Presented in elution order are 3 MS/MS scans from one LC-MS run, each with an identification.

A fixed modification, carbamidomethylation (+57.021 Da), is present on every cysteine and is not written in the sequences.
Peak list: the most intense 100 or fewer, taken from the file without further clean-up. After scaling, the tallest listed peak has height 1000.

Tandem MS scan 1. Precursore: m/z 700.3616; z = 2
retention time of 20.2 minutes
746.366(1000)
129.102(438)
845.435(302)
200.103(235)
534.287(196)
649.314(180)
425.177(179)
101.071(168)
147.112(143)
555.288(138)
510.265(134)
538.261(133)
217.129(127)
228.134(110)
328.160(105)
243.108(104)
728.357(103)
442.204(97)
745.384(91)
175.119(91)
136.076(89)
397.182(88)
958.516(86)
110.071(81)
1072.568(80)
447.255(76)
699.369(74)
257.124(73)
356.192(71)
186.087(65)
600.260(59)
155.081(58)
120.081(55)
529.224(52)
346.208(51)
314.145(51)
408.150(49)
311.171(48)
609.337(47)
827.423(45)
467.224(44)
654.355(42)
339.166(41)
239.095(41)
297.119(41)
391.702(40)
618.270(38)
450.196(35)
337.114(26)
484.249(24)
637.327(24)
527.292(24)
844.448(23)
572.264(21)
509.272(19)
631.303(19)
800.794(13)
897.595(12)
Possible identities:
- AGAQNIVPN[Deamidated]STGAAK: 99%
Elemental formula: C58H98N18O22 | Cleavages seen: 10 of 14 | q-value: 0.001 | Neutral mass: 1398.709 Da | Residues whose order the peaks leave open: A1-A3, G12-A14
What each peak is: a2 = 101.071 | y1-H2O = 129.102 | y1 = 147.112 | b3 = 200.103 | int. NI = 228.134 | int. QN = 243.108 | int. GAQ = 257.124 | int. AQN = 314.145 | b4 = 328.160 | y4 = 346.208 | int. QNI = 356.192 | b5-NH3 = 425.177 | b5 = 442.204 | y5 = 447.255 | a6 = 527.292 | int. PN[Deamidated]STGA = 529.224 | y6 = 534.287 | b6-NH3 = 538.261 | b6 = 555.288 | y7-H2O = 631.303 | b7-NH3 = 637.327 | y7 = 649.314 | b7 = 654.355 | y8-H2O = 728.357 | y8 = 746.366 | y9-H2O = 827.423 | y9 = 845.435 | y10 = 958.516 | y11 = 1072.568

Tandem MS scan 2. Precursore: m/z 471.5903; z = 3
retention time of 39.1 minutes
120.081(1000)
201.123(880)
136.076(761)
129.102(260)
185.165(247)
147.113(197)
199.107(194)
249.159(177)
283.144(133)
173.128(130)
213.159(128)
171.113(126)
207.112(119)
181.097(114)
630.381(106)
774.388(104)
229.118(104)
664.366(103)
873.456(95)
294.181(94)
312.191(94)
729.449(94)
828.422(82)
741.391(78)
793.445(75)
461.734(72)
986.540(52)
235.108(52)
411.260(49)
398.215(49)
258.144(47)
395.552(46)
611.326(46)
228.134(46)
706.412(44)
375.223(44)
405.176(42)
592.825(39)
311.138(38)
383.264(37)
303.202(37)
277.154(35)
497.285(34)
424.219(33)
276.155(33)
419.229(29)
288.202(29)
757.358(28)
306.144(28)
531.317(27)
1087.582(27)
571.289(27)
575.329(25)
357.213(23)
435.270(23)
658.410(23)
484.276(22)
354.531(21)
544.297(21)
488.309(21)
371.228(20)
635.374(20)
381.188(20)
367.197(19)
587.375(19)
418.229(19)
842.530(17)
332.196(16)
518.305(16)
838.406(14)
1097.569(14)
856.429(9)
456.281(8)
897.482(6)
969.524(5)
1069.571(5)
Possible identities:
- DLPTIVYNVNHK: 99%
Elemental formula: C64H101N17O19 | Cleavages seen: 9 of 11 | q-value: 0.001 | Neutral mass: 1411.749 Da | Termini: one end was not made by the enzyme | Residues whose order the peaks leave open: D1-L2, N10-H11
What each peak is: y1-H2O = 129.102 | Imm-Y = 136.076 | y1 = 147.113 | a2 = 201.123 | b2 = 229.118 | int. LPT-H2O = 294.181 | int. LPT = 312.191 | y3-NH3 = 381.188 | y10^3+ = 395.552 | y3 = 398.215 | int. PTIV = 411.260 | y4 = 497.285 | y9^2+ = 544.297 | y10^2+ = 592.825 | y5 = 611.326 | y6-NH3 = 757.358 | y6 = 774.388 | y7-NH3 = 856.429 | y7 = 873.456 | y8-NH3 = 969.524 | y8 = 986.540 | y9-H2O = 1069.571 | y9 = 1087.582

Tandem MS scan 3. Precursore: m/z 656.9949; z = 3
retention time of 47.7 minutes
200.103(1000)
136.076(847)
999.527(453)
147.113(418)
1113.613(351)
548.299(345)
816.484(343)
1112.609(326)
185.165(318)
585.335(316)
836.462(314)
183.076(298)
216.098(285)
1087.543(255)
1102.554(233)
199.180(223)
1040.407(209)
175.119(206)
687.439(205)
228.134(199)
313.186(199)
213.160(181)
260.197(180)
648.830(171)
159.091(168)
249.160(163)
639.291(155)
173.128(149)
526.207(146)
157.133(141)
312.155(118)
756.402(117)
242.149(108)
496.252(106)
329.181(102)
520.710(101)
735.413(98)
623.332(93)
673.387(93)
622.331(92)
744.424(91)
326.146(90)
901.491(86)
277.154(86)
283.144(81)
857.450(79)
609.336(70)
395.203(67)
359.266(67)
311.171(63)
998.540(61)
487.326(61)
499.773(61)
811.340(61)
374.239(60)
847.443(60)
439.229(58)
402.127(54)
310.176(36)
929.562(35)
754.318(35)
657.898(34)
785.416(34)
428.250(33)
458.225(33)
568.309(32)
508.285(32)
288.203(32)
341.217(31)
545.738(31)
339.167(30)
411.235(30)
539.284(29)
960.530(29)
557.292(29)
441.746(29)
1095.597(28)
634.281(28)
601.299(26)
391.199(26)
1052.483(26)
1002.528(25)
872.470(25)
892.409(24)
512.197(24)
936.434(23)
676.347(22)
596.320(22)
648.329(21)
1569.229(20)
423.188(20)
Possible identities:
- AGMHELN[Deamidated]GNDIESIQVLK: 99%
Elemental formula: C83H137N23O30S | Cleavages seen: 11 of 17 | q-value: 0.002 | Neutral mass: 1967.963 Da | Residues whose order the peaks leave open: A1-E5, N9-D10, S13-I14
What each peak is: y1 = 147.113 | y2 = 260.197 | y3 = 359.266 | y4 = 487.326 | b10-NH3^2+ = 512.197 | b10^2+ = 520.710 | b5 = 526.207 | b6 = 639.291 | y6 = 687.439 | b7 = 754.318 | b8 = 811.340 | y7 = 816.484 | y8 = 929.562 | b10 = 1040.407

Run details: For digestion, trypsin was used. The mass spectrometer used for acquisition was Q Exactive HF.